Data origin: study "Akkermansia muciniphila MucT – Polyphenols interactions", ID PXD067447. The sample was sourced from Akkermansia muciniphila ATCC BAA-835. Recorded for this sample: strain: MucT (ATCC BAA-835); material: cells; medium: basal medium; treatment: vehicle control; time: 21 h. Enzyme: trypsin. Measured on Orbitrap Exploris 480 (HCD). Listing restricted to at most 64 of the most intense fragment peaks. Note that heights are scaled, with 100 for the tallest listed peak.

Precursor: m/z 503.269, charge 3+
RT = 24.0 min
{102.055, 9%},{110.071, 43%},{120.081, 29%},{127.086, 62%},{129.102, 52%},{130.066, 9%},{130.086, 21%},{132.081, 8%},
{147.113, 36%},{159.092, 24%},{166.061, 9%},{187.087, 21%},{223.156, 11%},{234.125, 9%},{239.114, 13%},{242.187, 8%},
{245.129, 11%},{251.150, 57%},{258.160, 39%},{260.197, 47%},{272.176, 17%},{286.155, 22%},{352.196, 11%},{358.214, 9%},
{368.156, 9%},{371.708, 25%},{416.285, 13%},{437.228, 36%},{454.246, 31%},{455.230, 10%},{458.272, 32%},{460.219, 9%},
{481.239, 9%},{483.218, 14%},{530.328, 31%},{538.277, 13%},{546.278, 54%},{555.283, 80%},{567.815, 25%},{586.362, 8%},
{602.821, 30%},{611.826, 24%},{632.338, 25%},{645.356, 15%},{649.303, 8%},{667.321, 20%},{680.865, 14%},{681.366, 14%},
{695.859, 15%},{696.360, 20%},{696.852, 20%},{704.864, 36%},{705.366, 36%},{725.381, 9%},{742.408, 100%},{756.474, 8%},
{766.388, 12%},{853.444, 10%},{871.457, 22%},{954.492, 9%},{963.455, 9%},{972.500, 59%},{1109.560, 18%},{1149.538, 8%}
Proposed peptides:
  VWLHTEPDNGVLK (prob. 99%)
Elemental formula: C69H106N18O20
Theoretical neutral mass: 1506.7831 Da
Share of listed intensity explained: 72%
Bond coverage: 12 of 12
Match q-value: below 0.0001
Taxon: Akkermansia muciniphila
Precursor neutral mass: 1506.785 Da
Order not fixed by the main ion series: none
Interpreted peaks: 102.055 is immonium E, 110.071 is immonium H, 129.102 is y1-H2O, 130.086 is y1-NH3, 147.113 is y1, 159.092 is immonium W, 223.156 is int(LH-CO), 239.114 is int(HT), 242.187 is y2-H2O, 251.150 is int(LH), 258.160 is a2, 260.197 is y2, 286.155 is b2, 352.196 is int(LHT), 368.156 is int(HTE), 371.708 is y7 2+, 416.285 is y4, 437.228 is int(WLH), 481.239 is int(LHTE), 483.218 is int(PDNGV), 530.328 is y5, 538.277 is int(WLHT), 546.278 is y10-H2O 2+, 555.283 is y10 2+, 602.821 is y11-H2O 2+, 611.826 is y11 2+, 645.356 is y6, 695.859 is y12-H2O 2+, 696.360 is y12-H2O 2+ isotope, 704.864 is y12 2+, 705.366 is y12 2+ isotope, 725.381 is y7-NH3, 742.408 is y7, 766.388 is b6, 853.444 is y8-H2O, 871.457 is y8, 954.492 is y9-H2O, 972.500 is y9, 1109.560 is y10, 1149.538 is b10